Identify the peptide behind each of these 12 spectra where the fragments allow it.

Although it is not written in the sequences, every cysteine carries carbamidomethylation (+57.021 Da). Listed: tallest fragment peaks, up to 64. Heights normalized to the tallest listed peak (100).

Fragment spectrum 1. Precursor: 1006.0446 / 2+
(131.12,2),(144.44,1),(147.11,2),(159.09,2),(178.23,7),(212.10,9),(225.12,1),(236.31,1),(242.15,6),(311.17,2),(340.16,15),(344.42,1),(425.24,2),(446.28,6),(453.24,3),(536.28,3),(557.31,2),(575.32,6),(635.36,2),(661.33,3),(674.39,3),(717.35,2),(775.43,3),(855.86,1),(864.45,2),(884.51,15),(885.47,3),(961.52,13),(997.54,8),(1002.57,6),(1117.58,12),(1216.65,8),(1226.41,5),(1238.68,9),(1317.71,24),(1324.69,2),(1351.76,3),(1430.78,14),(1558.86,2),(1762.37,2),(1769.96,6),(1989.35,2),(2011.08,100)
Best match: LQPNQLTVDNLTVEWLK
Confidence: 0.99
Bond coverage: 12 of 16
Observed mass: 2010.075 Da
Stretches of unproven order: L1-Q2, P3-N4, N10-L11, W15-L16
Peak assignments: p = 2011.08; y11 = 1317.71; int(QPN) = 340.16; y12 = 1430.78; y9 = 1117.58; y10 = 1216.65; p-NH3++ = 997.54; y4 = 575.32; b2 = 242.15; y3 = 446.28; y8 = 1002.57; y15 = 1769.96; y15++ = 885.47; y5 = 674.39; b4 = 453.24; y6 = 775.43; y13 = 1558.86; y4-H2O = 557.31; imm(W) = 159.09; y1 = 147.11; b2-NH3 = 225.12

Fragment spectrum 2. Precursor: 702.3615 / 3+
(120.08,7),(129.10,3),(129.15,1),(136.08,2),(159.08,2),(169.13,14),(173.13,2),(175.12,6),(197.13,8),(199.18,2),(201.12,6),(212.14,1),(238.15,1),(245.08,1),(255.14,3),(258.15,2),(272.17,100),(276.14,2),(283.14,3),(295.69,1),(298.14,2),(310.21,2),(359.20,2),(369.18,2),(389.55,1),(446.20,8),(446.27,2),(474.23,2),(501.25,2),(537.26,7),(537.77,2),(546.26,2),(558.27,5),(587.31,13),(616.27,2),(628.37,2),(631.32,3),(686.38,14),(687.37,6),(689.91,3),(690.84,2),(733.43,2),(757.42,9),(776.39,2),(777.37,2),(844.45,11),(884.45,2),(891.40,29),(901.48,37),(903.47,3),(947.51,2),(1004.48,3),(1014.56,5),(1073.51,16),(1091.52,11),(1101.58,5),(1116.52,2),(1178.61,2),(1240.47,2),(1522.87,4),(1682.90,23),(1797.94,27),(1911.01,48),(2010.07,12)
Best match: M(ox)KPNAFADISLGSAVISDPR
Confidence: 0.99
Bond coverage: 13 of 19
Organism: Trichoplusia ni
Observed mass: 2104.063 Da
Stretches of unproven order: M1-K2, P3-A5, F6-D8, S17-D18
Peak assignments: y2 = 272.17; y9 = 901.48; b8 = 891.40; b10-H2O = 1073.51; y6 = 686.38; y5 = 587.31; b10 = 1091.52; y8 = 844.45; y7 = 757.42; b8++ = 446.20; b10-H2O++ = 537.26; imm(F) = 120.08; y1 = 175.12; int(IS) = 201.12; y11 = 1101.58; b5 = 558.27; y10 = 1014.56; int(PNA) = 283.14; b9 = 1004.48; y2-NH3 = 255.14; b12++ = 631.32; y4 = 474.23; b10++ = 546.26; b2 = 276.14; int(IS-CO) = 173.13; y9-NH3 = 884.45; int(PNAFA) = 501.25; int(SA) = 159.08; int(SLG) = 258.15; b2-CH4SO = 212.14

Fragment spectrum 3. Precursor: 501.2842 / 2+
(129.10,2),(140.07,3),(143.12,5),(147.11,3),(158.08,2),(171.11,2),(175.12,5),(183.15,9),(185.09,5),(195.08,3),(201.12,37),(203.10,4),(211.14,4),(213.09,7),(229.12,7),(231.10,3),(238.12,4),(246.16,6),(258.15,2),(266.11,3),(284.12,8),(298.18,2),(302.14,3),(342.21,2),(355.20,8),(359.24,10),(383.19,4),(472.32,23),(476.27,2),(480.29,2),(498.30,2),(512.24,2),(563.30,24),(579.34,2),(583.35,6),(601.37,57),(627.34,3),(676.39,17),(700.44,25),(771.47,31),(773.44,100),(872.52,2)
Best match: ETAVELLAR
Confidence: 0.99
Bond coverage: 8 of 8
Organism: Trichoplusia ni
Observed mass: 1000.554 Da
Stretches of unproven order: none
Peak assignments: y5 = 601.37; int(VE-CO) = 201.12; y7 = 771.47; y6 = 700.44; y4 = 472.32; y3 = 359.24; b3-H2O = 284.12; int(VE) = 229.12; b2-H2O = 213.09; y5-H2O = 583.35; y2 = 246.16; y1 = 175.12; int(AV-CO) = 143.12; b4-H2O = 383.19; a2 = 203.10; b2 = 231.10; b3 = 302.14; int(AV) = 171.11; y8 = 872.52; b5-H2O = 512.24; y3-NH3 = 342.21

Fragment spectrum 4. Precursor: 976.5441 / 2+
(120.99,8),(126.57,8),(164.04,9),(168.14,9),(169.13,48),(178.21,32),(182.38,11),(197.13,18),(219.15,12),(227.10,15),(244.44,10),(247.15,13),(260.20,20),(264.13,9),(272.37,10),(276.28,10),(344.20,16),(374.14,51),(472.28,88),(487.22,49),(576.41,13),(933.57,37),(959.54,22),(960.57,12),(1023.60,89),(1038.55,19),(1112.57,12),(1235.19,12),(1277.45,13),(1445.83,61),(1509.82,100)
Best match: FVPVPEM(ox)IPELIVPDLK
Confidence: 0.90
Bond coverage: 6 of 16
Organism: Trichoplusia ni
Observed mass: 1951.074 Da
Stretches of unproven order: F1-V2, P5-I8, P9-V13, P14-D15, L16-K17
Peak assignments: y13 = 1509.82; y9 = 1023.60; y4 = 472.28; y13-CH4SO = 1445.83; int(PEM(ox)) = 374.14; int(PEM(ox)I) = 487.22; int(VP-CO) = 169.13; y2 = 260.20; int(VP) = 197.13; b3 = 344.20; int(PE) = 227.10; b2 = 247.15; a2 = 219.15

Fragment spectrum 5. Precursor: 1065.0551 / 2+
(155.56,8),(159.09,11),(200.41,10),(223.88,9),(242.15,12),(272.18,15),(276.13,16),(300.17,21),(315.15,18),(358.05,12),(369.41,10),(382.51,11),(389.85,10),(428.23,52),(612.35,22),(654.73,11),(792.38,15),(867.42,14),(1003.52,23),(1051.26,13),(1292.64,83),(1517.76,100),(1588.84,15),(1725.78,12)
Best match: LWQLAPQPTNIYSNELNK
Confidence: 0.90
Bond coverage: 5 of 17
Organism: Trichoplusia ni
Observed mass: 2128.096 Da
Stretches of unproven order: L1-W2, L4-A5, P6-Q7, P8-I11, Y12-K18
Peak assignments: y13 = 1517.76; y11 = 1292.64; b3 = 428.23; b5 = 612.35; b2 = 300.17; int(WQ) = 315.15; a2 = 272.18; y7 = 867.42; int(QL) = 242.15; imm(W) = 159.09

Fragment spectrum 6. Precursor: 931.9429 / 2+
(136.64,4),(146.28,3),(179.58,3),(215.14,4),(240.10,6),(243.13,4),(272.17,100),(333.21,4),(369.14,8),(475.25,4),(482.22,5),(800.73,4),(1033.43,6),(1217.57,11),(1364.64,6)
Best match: QQEIFALDDLSESDPR
Confidence: 0.90
Bond coverage: 4 of 15
Organism: Trichoplusia ni
Observed mass: 1861.871 Da
Stretches of unproven order: Q1-I4, A6-L7, D8-D14, P15-R16
Peak assignments: y2 = 272.17; y11 = 1217.57; b3-NH3 = 369.14; y12 = 1364.64; y9 = 1033.43; b2-NH3 = 240.10; b4-NH3 = 482.22; int(EI) = 243.13; int(EI-CO) = 215.14

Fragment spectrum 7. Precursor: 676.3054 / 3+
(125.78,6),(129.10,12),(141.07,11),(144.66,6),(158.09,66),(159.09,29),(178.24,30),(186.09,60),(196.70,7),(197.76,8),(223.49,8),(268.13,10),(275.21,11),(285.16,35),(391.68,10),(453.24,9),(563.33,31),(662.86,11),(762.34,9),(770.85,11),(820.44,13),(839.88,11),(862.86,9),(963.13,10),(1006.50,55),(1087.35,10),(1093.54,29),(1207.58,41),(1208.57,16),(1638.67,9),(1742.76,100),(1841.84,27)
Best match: NAVSDWM(ox)NSGESEETVKK
Confidence: 0.90
Bond coverage: 8 of 17
Organism: Trichoplusia ni
Observed mass: 2025.894 Da
Stretches of unproven order: N1-A2, S4-D5, W6-M7, G10-E11, S12-V16
Peak assignments: y15 = 1742.76; a2 = 158.09; b2 = 186.09; y9 = 1006.50; y11 = 1207.58; b3 = 285.16; imm(W) = 159.09; y10 = 1093.54; y16 = 1841.84; y7 = 820.44; y1-H2O = 129.10; y13++ = 770.85; y2 = 275.21; b3-NH3 = 268.13; y13-NH3++ = 762.34; y15-H2O++ = 862.86

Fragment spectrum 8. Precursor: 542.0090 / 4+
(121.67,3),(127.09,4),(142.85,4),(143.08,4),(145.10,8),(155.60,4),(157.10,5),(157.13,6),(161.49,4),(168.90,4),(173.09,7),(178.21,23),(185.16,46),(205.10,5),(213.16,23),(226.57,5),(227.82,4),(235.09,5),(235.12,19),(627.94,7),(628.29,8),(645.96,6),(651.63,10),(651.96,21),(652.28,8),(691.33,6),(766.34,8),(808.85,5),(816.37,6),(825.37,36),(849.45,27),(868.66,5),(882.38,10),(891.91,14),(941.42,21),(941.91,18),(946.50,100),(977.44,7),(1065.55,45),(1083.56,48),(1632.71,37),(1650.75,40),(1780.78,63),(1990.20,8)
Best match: VLATMTSREEDNQEEERK
Confidence: 0.60
Observed mass: 2164.007 Da
Peak assignments: y14 = 1780.78; a2 = 185.16; y13-NH3 = 1632.71; y13++ = 825.37; b2 = 213.16; y16+++ M+1 = 651.96; y15++ = 941.42; y16+++ = 651.63; y14-NH3++ = 882.38; y12-NH3++ = 766.34; y15+++ = 627.94; y13-H2O++ = 816.37

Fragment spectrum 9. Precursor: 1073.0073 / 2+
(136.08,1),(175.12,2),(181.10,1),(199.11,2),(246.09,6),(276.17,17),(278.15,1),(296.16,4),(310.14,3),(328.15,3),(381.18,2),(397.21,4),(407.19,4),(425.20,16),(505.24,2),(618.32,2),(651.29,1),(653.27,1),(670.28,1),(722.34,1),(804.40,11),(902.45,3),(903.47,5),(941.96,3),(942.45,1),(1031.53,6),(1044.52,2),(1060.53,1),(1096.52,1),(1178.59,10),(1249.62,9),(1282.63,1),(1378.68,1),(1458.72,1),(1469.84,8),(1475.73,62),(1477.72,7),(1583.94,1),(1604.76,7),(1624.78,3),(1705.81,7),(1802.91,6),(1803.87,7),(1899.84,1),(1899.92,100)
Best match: MNPPTEPEAFQVWLNDTR
Confidence: 0.99
Bond coverage: 14 of 17
Organism: Trichoplusia ni
Observed mass: 2144.000 Da
Stretches of unproven order: M1-N2, N15-D16
Peak assignments: y16 = 1899.92; y12 = 1475.73; y2 = 276.17; int(PPTE) = 425.20; y6 = 804.40; y9 = 1178.59; y10 = 1249.62; y13 = 1604.76; y14 = 1705.81; b2 = 246.09; y8 = 1031.53; y7 = 903.47; int(PPT) = 296.16; y16-NH3++ = 941.96; int(PTE-H2O) = 310.14; int(PTE) = 328.15; y5 = 618.32; y4 = 505.24; y1 = 175.12; int(PT) = 199.11; y11 = 1378.68; int(PT-H2O) = 181.10; y12-NH3 = 1458.72; b6-NH3 = 653.27; int(PPT-H2O) = 278.15; b6 = 670.28

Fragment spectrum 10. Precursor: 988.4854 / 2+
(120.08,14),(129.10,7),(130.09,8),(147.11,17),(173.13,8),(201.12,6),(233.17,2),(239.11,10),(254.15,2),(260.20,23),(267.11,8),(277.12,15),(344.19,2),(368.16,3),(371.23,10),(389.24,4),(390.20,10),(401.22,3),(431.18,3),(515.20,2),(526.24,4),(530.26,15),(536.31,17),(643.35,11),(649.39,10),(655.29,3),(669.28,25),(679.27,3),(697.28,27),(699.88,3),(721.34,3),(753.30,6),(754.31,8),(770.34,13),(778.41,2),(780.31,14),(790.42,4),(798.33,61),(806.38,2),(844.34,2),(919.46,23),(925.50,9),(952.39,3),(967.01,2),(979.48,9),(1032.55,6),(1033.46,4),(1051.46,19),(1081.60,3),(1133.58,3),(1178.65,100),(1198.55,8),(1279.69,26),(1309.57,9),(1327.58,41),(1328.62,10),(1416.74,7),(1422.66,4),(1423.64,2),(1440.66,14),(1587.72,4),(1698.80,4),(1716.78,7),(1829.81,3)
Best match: SLDDEHTPGVFEIFEIK
Confidence: 0.99
Bond coverage: 14 of 16
Organism: Trichoplusia ni
Observed mass: 1974.956 Da
Stretches of unproven order: S1-L2
Peak assignments: y10 = 1178.65; b7 = 798.33; b12 = 1327.58; b6 = 697.28; y11 = 1279.69; a6 = 669.28; y2 = 260.20; b10 = 1051.46; y1 = 147.11; y4 = 536.31; int(FE) = 277.12; int(PGVFE) = 530.26; b7-H2O = 780.31; b13 = 1440.66; imm(F) = 120.08; a7 = 770.34; int(PGVFEI) = 643.35; y5 = 649.39; int(HT) = 239.11; y3-H2O = 371.23; int(FEI) = 390.20; y7 = 925.50; p-H2O++ = 979.48; b12-H2O = 1309.57; a2 = 173.13; int(EH) = 267.11; y1-NH3 = 130.09; b11 = 1198.55; y1-H2O = 129.10; b15 = 1716.78; y12 = 1416.74; b2 = 201.12; b14 = 1587.72; b13-H2O = 1422.66; y3 = 389.24; b10++ = 526.24; b10-H2O = 1033.46; y9 = 1081.60; y12-H2O++ = 699.88; b4 = 431.18; b6-H2O = 679.27; int(EHT) = 368.16; b9 = 952.39; b12-H2O++ = 655.29; int(PGVF) = 401.22; int(PGV) = 254.15

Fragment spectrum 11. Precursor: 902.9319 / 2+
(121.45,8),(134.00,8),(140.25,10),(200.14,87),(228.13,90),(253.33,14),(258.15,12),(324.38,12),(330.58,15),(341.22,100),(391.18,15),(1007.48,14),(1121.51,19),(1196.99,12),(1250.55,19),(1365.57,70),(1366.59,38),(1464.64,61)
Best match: NLLVDENSNTNTVDEK
Confidence: 0.90
Bond coverage: 7 of 15
Organism: Trichoplusia ni
Observed mass: 1803.849 Da
Stretches of unproven order: N1-L2, S8-V13, D14-K16
Peak assignments: b3 = 341.22; b2 = 228.13; a2 = 200.14; y12 = 1365.57; y13 = 1464.64; y11 = 1250.55; y10 = 1121.51; y3 = 391.18; y9 = 1007.48; y2-H2O = 258.15

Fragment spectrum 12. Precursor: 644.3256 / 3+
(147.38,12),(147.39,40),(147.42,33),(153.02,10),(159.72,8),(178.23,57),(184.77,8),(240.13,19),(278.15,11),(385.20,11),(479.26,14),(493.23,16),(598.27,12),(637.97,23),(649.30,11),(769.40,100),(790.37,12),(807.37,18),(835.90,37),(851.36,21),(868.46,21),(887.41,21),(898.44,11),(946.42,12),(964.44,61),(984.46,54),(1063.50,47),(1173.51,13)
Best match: RQIEQNVVISDDHYSK
Confidence: 0.90
Bond coverage: 5 of 15
Organism: Trichoplusia ni
Observed mass: 1929.955 Da
Stretches of unproven order: R1-N6, S10-D11, D12-K16
Peak assignments: b6 = 769.40; y8 = 964.44; y9 = 1063.50; y7 = 851.36; b7 = 868.46; y8-H2O = 946.42; y5 = 649.30; b6++ = 385.20

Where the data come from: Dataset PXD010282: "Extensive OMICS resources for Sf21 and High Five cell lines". Species listed for the study: Spodoptera frugiperda and Trichoplusia ni. Digestion was done with trypsin. Note that fragments of known charge are reported as if singly charged.